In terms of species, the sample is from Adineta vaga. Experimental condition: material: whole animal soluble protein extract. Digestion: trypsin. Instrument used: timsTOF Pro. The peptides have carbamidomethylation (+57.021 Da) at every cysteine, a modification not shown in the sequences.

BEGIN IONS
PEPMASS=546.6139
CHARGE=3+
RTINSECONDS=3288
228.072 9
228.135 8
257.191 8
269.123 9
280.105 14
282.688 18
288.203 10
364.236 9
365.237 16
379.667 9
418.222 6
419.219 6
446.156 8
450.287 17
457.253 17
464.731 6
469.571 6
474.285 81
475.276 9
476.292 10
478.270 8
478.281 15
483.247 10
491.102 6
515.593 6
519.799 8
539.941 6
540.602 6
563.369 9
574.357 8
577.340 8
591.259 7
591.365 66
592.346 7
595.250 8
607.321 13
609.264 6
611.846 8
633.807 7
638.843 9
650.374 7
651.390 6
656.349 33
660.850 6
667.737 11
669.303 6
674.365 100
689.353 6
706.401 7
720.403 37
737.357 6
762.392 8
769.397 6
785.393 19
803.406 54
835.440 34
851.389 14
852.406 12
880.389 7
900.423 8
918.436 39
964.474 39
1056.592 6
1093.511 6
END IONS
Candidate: LLHNIEDEEAWIR
Confidence: very strong
PTMs: none | Molecular formula: C73H112N20O23 | Theoretical neutral mass: 1636.8209 Da | Precursor error: -0.6 ppm | Share of listed intensity explained: 62% | Backbone bonds with an ion: 9 of 12 | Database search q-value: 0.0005 | Precursor neutral mass: 1636.820 Da | Order taken from the database: L1-H3, I12-R13
Annotated peaks:
228.135 → internal NI
288.203 → y2
364.236 → b3
418.222 → b7^2
450.287 → a4
457.253 → y3-NH3
474.285 → y3
478.281 → b4
563.369 → a5
591.365 → b5
656.349 → y5-H2O
674.365 → y5
720.403 → b6
785.393 → y6-H2O
803.406 → y6
835.440 → b7
900.423 → y7-H2O
918.436 → y7
964.474 → b8
1093.511 → b9